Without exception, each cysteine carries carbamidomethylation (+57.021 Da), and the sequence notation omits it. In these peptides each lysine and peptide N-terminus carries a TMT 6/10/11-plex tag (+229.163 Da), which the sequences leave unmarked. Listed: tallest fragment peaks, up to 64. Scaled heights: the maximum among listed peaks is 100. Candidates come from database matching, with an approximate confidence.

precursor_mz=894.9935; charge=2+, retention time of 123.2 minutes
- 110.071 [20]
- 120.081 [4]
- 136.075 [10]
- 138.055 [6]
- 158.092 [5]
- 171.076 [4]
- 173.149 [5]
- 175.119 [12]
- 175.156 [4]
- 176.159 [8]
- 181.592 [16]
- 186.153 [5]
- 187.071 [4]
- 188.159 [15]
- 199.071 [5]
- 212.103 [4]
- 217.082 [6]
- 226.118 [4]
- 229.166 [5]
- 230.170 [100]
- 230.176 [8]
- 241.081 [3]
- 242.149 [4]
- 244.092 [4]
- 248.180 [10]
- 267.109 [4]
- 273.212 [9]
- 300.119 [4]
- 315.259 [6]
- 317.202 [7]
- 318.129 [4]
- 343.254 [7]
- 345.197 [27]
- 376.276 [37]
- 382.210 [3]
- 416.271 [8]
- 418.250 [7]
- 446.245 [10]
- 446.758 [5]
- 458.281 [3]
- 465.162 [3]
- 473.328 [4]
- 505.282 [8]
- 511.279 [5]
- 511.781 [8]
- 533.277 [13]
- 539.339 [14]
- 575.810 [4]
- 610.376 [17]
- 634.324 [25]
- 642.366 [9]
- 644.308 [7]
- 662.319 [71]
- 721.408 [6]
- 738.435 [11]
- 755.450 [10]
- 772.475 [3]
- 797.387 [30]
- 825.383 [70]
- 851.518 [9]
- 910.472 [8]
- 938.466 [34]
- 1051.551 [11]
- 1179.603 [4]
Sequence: DTSEYIIQAYK (high)
Modifications: only the fixed ones
Formula: C76[13C]8H131N15[15N]2O25
Calculated mass: 1787.9711 Da
Explained intensity: 70%
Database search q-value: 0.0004
Residues the ladder does not order: none
Peak annotations: y_1 at 376.276; y_2 at 539.339; y_3 at 610.376; y_4 at 738.435; y_5 at 851.518; b_1 at 345.197; b_2 at 446.245; b_3 at 533.277; b_4 at 662.319; b_5 at 825.383; b_6 at 938.466; b_7 at 1051.551; b_8 at 1179.603; y_4-NH3 at 721.408; b_4-H2O at 644.308; a_1 at 317.202; a_2 at 418.250; a_3 at 505.282; a_4 at 634.324; a_5 at 797.387; a_6 at 910.472; int SE-H2O at 199.071; int SE at 217.082; int IQ at 242.149; int TSE-H2O at 300.119; int TSE at 318.129; immonium Y at 136.075; whole tag at 230.170

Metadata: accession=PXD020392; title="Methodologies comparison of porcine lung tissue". The sample derives from Sus scrofa domesticus. Conditions of this sample: material: lung tissue; tmt mix: control and hydrogen sulfide inhalation lung samples; fraction: fraction 4. Cleavage enzyme: trypsin. Mass spectrometer Orbitrap Fusion Lumos, fragmentation HCD.